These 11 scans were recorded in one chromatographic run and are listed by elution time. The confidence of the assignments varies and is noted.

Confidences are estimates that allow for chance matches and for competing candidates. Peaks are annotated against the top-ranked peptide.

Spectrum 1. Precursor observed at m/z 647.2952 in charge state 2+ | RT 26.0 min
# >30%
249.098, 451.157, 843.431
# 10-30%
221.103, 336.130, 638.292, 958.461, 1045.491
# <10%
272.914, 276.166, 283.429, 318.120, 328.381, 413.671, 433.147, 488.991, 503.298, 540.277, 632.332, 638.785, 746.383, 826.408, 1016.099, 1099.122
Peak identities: 276.166 = y2; 503.298 = y4; 632.332 = y5; 746.383 = y6; 843.431 = y7; 958.461 = y8; 1045.491 = y9; 249.098 = b2; 336.130 = b3; 451.157 = b4; 826.408 = y7-NH3; 318.120 = b3-H2O; 433.147 = b4-H2O; 221.103 = a2; 638.292 = p-H2O^2+; 638.785 = p-NH3^2+
Likeliest peptide: [-17.0265]-QHSDPNEQVTR, 0.99
Theoretical neutral mass: 1292.5745 Da
Matched intensity: 91%
Neutral mass: 1292.576 Da

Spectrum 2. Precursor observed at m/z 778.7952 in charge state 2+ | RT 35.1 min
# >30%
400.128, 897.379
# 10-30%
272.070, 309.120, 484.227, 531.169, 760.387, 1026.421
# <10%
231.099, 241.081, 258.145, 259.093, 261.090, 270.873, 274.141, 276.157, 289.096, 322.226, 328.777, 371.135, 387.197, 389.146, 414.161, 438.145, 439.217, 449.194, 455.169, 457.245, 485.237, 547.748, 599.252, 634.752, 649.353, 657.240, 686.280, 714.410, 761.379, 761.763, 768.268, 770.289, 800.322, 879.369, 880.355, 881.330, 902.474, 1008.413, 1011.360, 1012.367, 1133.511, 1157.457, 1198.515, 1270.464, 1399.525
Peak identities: 484.227 = y4; 599.252 = y5; 686.280 = y6; 800.322 = y7; 897.379 = y8; 449.194 = y8^2+; 1026.421 = y9; 1157.457 = y10; 272.070 = b2; 400.128 = b3; 531.169 = b4; 879.369 = y8-H2O; 880.355 = y8-NH3; 1008.413 = y9-H2O; 634.752 = y11-NH3^2+; 770.289 = p-NH3^2+; 261.090 = internal ME; 289.096 = internal C[+57.0215]Q; 371.135 = internal QME-H2O; 389.146 = internal QME; 414.161 = internal PNSD
Likeliest peptide: [-17.0265]-QC[+57.0215]QMEPNSDGHDR, 0.99
Theoretical neutral mass: 1555.5780 Da
Matched intensity: 70%
Neutral mass: 1555.576 Da

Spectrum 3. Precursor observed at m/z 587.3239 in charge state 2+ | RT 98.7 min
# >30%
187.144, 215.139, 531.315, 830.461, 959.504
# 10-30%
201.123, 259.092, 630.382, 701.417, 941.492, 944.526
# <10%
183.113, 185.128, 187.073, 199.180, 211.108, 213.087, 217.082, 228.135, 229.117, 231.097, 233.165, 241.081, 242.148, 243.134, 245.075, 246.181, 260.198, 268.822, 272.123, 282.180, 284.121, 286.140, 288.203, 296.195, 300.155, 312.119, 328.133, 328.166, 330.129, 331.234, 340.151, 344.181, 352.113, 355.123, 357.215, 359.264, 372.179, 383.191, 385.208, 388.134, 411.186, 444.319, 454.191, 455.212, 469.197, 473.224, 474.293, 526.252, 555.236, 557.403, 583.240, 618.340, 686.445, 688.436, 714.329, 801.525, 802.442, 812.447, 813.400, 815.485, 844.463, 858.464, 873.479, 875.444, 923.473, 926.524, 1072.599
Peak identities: 246.181 = y2; 359.264 = y3; 474.293 = y4; 531.315 = y5; 630.382 = y6; 701.417 = y7; 830.461 = y8; 959.504 = y9; 215.139 = b2; 344.181 = b3; 473.224 = b4; 812.447 = y8-H2O; 941.492 = y9-H2O; 455.212 = b4-H2O; 526.252 = b5-H2O; 187.144 = a2; 201.123 = internal N[+0.9840]I-CO; 228.135 = internal AVG; 229.117 = internal N[+0.9840]I; 231.097 = internal EE-CO; 241.081 = internal EE-H2O; 243.134 = internal LE; 259.092 = internal EE; 272.123 = internal VGN[+0.9840]; 286.140 = internal GN[+0.9840]I; 300.155 = internal EAV; 312.119 = internal EEA-H2O; 330.129 = internal EEA; 372.179 = internal LEE; 385.208 = internal VGN[+0.9840]I
Likeliest peptide: TLEEAVGN[+0.9840]IVK, 0.99
Theoretical neutral mass: 1172.6289 Da
Matched intensity: 78%
Neutral mass: 1172.633 Da

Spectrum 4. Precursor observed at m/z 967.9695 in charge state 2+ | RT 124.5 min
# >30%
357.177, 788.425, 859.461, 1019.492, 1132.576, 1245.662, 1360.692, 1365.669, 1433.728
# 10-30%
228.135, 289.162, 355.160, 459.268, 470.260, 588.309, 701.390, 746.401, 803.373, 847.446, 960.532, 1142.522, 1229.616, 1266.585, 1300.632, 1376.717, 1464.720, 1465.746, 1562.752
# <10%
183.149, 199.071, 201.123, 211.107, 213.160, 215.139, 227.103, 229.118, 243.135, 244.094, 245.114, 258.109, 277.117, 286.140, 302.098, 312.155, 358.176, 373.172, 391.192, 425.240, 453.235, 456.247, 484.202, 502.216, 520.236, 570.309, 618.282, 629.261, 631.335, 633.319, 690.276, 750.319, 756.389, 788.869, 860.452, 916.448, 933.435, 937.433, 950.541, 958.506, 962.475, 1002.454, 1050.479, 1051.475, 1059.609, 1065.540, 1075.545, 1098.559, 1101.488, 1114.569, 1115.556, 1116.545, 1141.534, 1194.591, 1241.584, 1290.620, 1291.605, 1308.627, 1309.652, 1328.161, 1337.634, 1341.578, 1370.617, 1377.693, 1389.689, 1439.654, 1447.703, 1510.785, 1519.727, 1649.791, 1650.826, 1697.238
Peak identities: 289.162 = y2; 459.268 = y4; 588.309 = y5; 701.390 = y6; 788.425 = y7; 859.461 = y8; 1019.492 = y9; 1132.576 = y10; 1245.662 = y11; 1376.717 = y12; 1433.728 = y13; 1562.752 = y14; 1649.791 = y15; 286.140 = b3; 373.172 = b4; 502.216 = b5; 690.276 = b7; 916.448 = b9; 1114.569 = y10-H2O; 1115.556 = y10-NH3; 355.160 = b4-H2O; 484.202 = b5-H2O; 201.123 = internal SI; 211.107 = internal VE-H2O; 215.139 = internal IE-CO; 228.135 = internal IN; 229.118 = internal VE; 243.135 = internal IE
Likeliest peptide: GVESQ[+0.9840]GMLLC[+57.0215]ASIEGINR, 0.99
Theoretical neutral mass: 1933.9237 Da
Matched intensity: 49%
Neutral mass: 1933.924 Da

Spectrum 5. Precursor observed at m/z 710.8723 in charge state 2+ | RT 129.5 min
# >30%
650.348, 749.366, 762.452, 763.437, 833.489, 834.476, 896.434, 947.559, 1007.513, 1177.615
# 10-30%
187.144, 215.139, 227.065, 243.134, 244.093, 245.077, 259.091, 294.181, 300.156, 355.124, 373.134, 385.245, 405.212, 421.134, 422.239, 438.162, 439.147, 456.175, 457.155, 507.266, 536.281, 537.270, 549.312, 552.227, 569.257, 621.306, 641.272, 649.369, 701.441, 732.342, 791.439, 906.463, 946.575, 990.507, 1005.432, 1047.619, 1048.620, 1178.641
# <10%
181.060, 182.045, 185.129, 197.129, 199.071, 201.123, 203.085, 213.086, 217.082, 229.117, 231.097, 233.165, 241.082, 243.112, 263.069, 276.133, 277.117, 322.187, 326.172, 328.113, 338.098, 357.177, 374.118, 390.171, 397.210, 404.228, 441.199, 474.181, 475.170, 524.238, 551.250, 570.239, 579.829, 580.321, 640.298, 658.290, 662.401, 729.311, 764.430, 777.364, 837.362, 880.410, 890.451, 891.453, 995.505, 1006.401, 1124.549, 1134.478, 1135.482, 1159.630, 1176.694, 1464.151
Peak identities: 294.181 = y2; 422.239 = y3; 537.270 = y4; 650.348 = y5; 763.437 = y6; 834.476 = y7; 947.559 = y8; 1048.620 = y9; 245.077 = b2; 373.134 = b3; 474.181 = b4; 404.228 = y3-H2O; 405.212 = y3-NH3; 1159.630 = y10-NH3; 579.829 = y10-H2O^2+; 580.321 = y10-NH3^2+; 227.065 = b2-H2O; 355.124 = b3-H2O; 456.175 = b4-H2O; 457.155 = b4-NH3; 569.257 = b5-H2O; 570.239 = b5-NH3; 640.298 = b6-H2O; 641.272 = b6-NH3; 217.082 = a2; 357.177 = internal LN[+0.9840]Q
Likeliest peptide: EDQTLALLN[+0.9840]QFK, 0.80; alternatively EDQTLALLNQFK picked at isotope +1, 0.15
Neutral mass: 1419.730 Da

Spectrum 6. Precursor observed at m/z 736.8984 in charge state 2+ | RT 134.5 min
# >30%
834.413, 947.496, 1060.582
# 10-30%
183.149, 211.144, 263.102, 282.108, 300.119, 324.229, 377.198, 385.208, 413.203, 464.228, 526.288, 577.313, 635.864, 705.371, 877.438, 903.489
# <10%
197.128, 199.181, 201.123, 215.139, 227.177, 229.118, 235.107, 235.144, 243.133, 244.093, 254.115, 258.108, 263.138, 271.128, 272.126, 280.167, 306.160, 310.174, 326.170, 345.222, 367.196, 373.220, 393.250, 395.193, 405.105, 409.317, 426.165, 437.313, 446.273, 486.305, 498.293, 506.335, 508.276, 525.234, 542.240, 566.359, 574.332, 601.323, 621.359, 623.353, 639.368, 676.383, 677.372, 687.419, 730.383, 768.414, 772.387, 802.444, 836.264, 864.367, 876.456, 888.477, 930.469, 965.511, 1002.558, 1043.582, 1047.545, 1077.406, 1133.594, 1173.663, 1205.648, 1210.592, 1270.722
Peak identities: 306.160 = y2; 377.198 = y3; 464.228 = y4; 577.313 = y5; 705.371 = y6; 834.413 = y7; 947.496 = y8; 1060.582 = y9; 1173.663 = y10; 1270.722 = y11; 635.864 = y11^2+; 300.119 = b3; 413.203 = b4; 526.288 = b5; 639.368 = b6; 768.414 = b7; 930.469 = y8-NH3; 282.108 = b3-H2O; 395.193 = b4-H2O; 508.276 = b5-H2O; 621.359 = b6-H2O; 272.126 = a3; 385.208 = a4; 498.293 = a5; 183.149 = internal PL-CO; 199.181 = internal LL-CO; 201.123 = internal IS; 211.144 = internal PL; 215.139 = internal LQ[+0.9840]-CO; 227.177 = internal LL; 243.133 = internal LQ[+0.9840]; 258.108 = internal Q[+0.9840]Q; 324.229 = internal PLL; 437.313 = internal PLLL
Likeliest peptide: DSPLLLQ[+0.9840]QISAMR, 0.99
Theoretical neutral mass: 1471.7705 Da
Matched intensity: 75%
Neutral mass: 1471.782 Da

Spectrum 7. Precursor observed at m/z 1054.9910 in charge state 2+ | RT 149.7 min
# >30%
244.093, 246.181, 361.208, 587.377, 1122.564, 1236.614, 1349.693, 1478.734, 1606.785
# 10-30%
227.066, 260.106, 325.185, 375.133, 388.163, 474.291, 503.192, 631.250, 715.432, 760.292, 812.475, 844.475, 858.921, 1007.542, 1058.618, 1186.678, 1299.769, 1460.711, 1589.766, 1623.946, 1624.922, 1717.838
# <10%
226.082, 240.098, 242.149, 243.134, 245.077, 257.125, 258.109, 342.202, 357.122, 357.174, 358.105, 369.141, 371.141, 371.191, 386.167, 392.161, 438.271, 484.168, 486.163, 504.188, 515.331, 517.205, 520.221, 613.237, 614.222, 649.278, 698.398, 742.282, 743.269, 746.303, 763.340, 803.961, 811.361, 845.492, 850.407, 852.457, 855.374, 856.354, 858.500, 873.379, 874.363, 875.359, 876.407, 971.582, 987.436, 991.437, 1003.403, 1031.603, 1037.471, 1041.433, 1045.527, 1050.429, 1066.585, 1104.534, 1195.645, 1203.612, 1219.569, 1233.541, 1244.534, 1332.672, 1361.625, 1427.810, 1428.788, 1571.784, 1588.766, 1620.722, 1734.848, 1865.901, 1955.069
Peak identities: 246.181 = y2; 361.208 = y3; 474.291 = y4; 587.377 = y5; 715.432 = y6; 844.475 = y7; 1007.542 = y8; 1122.564 = y9; 1236.614 = y10; 1349.693 = y11; 1478.734 = y12; 1606.785 = y13; 1734.848 = y14; 1865.901 = y15; 244.093 = b2; 375.133 = b3; 503.192 = b4; 631.250 = b5; 760.292 = b6; 873.379 = b7; 698.398 = y6-NH3; 1219.569 = y10-NH3; 1332.672 = y11-NH3; 1460.711 = y12-H2O; 1588.766 = y13-H2O; 1589.766 = y13-NH3; 1717.838 = y14-NH3; 858.921 = y14-H2O^2+; 226.082 = b2-H2O; 227.066 = b2-NH3; 357.122 = b3-H2O; 358.105 = b3-NH3; 486.163 = b4-NH3; 613.237 = b5-H2O; 614.222 = b5-NH3; 742.282 = b6-H2O; 743.269 = b6-NH3; 855.374 = b7-H2O; 856.354 = b7-NH3; 242.149 = internal QL; 243.134 = internal Q[+0.9840]L; 257.125 = internal QQ; 258.109 = internal QQ[+0.9840]; 260.106 = internal QM; 342.202 = internal LLD; 357.174 = internal Q[+0.9840]LN; 371.191 = internal QQ[+0.9840]L; 386.167 = internal QQQ[+0.9840]; 388.163 = internal QMQ; 517.205 = internal MQQQ[+0.9840]
Likeliest peptide: DQMQQQ[+0.9840]LNDYEQLLDVK, 0.99
Theoretical neutral mass: 2107.9732 Da
Matched intensity: 74%
Neutral mass: 2107.967 Da

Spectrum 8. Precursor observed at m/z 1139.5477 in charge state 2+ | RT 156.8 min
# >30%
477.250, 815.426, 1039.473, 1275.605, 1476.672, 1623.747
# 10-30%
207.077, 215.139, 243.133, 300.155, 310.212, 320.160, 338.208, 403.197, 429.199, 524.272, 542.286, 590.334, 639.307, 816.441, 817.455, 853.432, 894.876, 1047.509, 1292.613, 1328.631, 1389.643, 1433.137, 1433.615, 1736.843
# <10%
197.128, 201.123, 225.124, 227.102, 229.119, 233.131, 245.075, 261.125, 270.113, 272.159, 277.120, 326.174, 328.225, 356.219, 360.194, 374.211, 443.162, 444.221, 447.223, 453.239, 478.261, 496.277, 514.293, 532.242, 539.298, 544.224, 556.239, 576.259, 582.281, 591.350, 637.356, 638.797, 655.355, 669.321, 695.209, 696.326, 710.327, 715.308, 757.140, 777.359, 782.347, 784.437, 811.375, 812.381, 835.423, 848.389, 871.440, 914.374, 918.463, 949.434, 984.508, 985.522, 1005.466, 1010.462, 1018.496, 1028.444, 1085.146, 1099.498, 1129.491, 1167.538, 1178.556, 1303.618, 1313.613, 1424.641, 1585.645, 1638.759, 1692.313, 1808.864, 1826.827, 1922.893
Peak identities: 477.250 = y4; 590.334 = y5; 817.455 = y7; 1047.509 = y9; 1178.556 = y10; 1275.605 = y11; 1389.643 = y12; 1476.672 = y13; 1623.747 = y14; 812.381 = y14^2+; 1736.843 = y15; 1922.893 = y17; 1018.496 = y18^2+; 243.133 = b2; 356.219 = b3; 542.286 = b5; 655.355 = b6; 225.124 = b2-H2O; 338.208 = b3-H2O; 453.239 = b4-H2O; 524.272 = b5-H2O; 637.356 = b6-H2O; 784.437 = b7-H2O; 871.440 = b8-H2O; 1328.631 = b12-H2O; 215.139 = a2; 328.225 = a3; 201.123 = internal LN[+0.9840]-CO; 229.119 = internal LN[+0.9840]; 300.155 = internal LN[+0.9840]A; 447.223 = internal N[+0.9840]ALF
Likeliest peptide: ELLN[+0.9840]ALFSNPMDDNLIC[+57.0215]AVK, 0.90
Theoretical neutral mass: 2277.1021 Da
Matched intensity: 50%
Neutral mass: 2277.081 Da

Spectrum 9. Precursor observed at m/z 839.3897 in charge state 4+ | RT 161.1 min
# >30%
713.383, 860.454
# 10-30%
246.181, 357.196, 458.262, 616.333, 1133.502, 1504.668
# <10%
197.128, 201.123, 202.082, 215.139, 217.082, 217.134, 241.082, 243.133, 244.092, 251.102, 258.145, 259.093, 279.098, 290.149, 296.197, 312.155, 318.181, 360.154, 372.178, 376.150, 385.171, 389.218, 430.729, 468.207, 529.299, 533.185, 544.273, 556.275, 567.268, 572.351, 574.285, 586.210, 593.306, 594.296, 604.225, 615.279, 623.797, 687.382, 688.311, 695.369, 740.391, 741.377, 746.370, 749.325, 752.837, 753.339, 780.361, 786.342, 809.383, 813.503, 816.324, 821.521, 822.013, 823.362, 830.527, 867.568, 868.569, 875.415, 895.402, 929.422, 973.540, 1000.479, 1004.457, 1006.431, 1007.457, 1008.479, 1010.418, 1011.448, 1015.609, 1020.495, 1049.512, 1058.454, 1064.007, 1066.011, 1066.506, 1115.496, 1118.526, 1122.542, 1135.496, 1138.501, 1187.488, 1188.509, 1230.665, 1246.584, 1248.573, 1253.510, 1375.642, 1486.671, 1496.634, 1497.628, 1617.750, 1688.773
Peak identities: 246.181 = y2; 458.262 = y4; 529.299 = y5; 616.333 = y6; 713.383 = y7; 357.196 = y7^2+; 860.454 = y8; 430.729 = y8^2+; 973.540 = y9; 318.181 = b3; 544.273 = b5; 746.370 = b7; 875.415 = b8; 1004.457 = b9; 1133.502 = b10; 1246.584 = b11; 1375.642 = b12; 1504.668 = b13; 1617.750 = b14; 1688.773 = b15; 695.369 = y7-H2O; 1115.496 = b10-H2O; 1486.671 = b13-H2O; 202.082 = internal NS; 215.139 = internal EL-CO; 217.082 = internal SE; 241.082 = internal EE-H2O; 243.133 = internal EL; 244.092 = internal EN; 259.093 = internal EE; 312.155 = internal PDV; 372.178 = internal EEL; 468.207 = internal PSAPD
Likeliest peptide: IGFPETTEEELEEIASENSDC[+57.0215]IFPSAPDVK picked at isotope +1, 0.85; alternatively IGFPETTEEELEEIASEN[+0.9840]SDC[+57.0215]IFPSAPDVK, 0.05
Theoretical neutral mass: 3352.5181 Da
Matched intensity: 57%
Neutral mass: 3353.530 Da (M+1 peak)

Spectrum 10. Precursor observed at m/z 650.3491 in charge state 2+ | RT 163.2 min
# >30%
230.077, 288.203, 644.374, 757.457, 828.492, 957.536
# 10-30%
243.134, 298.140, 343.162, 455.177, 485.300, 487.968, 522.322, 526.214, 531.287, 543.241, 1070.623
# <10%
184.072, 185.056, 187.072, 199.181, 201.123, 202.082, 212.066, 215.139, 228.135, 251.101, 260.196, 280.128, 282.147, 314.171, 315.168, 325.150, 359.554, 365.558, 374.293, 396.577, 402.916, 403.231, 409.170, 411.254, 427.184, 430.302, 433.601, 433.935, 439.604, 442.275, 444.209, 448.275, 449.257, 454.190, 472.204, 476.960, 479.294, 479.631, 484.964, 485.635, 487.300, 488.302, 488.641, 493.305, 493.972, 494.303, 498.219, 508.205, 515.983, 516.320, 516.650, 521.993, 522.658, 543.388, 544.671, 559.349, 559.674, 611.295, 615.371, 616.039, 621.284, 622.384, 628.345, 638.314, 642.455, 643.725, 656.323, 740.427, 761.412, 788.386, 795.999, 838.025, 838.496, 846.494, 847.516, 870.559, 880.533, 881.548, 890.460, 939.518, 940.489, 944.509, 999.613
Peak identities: 288.203 = y2; 403.231 = y3; 531.287 = y4; 644.374 = y5; 757.457 = y6; 828.492 = y7; 957.536 = y8; 1070.623 = y9; 230.077 = b2; 343.162 = b3; 472.204 = b4; 543.241 = b5; 656.323 = b6; 740.427 = y6-NH3; 939.518 = y8-H2O; 212.066 = b2-H2O; 325.150 = b3-H2O; 454.190 = b4-H2O; 455.177 = b4-NH3; 526.214 = b5-NH3; 638.314 = b6-H2O; 202.082 = a2; 315.168 = a3; 444.209 = a4; 215.139 = internal LE-CO; 243.134 = internal LE; 314.171 = internal LEA
Likeliest peptide: NN[+0.9840]LEALLQDLR, 0.70; alternatively N[+0.9840]NLEALLQDLR, 0.25
Neutral mass: 1298.684 Da

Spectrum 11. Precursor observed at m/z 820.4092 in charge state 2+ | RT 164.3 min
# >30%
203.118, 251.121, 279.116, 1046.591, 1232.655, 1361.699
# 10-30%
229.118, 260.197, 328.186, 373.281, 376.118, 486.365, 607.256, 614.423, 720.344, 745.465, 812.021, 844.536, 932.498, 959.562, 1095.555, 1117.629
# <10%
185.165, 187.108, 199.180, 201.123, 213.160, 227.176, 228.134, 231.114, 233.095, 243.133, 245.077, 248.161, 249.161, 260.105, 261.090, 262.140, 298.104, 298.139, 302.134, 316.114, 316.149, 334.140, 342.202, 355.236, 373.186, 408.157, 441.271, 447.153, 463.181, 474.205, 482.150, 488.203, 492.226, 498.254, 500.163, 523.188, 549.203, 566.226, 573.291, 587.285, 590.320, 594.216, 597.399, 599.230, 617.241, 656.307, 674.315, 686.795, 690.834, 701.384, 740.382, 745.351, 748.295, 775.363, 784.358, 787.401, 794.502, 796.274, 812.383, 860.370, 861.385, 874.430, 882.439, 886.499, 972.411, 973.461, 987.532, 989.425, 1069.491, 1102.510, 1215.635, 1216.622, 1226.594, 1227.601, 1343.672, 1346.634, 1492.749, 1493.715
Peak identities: 260.197 = y2; 373.281 = y3; 486.365 = y4; 614.423 = y5; 745.465 = y6; 844.536 = y7; 959.562 = y8; 1046.591 = y9; 1117.629 = y10; 1232.655 = y11; 1361.699 = y12; 1492.749 = y13; 279.116 = b2; 408.157 = b3; 523.188 = b4; 796.274 = b7; 1493.715 = b13; 597.399 = y5-NH3; 1215.635 = y11-NH3; 251.121 = a2; 199.180 = internal LL-CO; 227.176 = internal LL; 231.114 = internal VM; 233.095 = internal MQ[+0.9840]-CO; 245.077 = internal Q[+0.9840]D; 260.105 = internal MQ; 261.090 = internal MQ[+0.9840]; 302.134 = internal SDV; 316.114 = internal Q[+0.9840]DA; 355.236 = internal QLL; 376.118 = internal MQ[+0.9840]D; 447.153 = internal MQ[+0.9840]DA; 474.205 = internal DVMQ
Likeliest peptide: FMQ[+0.9840]DASDVMQLLLK, 0.99
Theoretical neutral mass: 1638.7997 Da
Matched intensity: 57%
Neutral mass: 1638.804 Da

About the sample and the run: The sample analysed here came from Homo sapiens. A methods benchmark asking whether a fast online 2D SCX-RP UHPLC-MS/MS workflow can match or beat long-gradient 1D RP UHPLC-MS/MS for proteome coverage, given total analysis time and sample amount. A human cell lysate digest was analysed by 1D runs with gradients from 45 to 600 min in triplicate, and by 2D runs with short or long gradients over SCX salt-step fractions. Sample details: run type: fraction series; material: cell lysate tryptic digest; method: 2D SCX-RP UHPLC-MS/MS, long gradients; fraction: SCX 10 mM salt step. Cleaved with trypsin. Ions fragmented via HCD.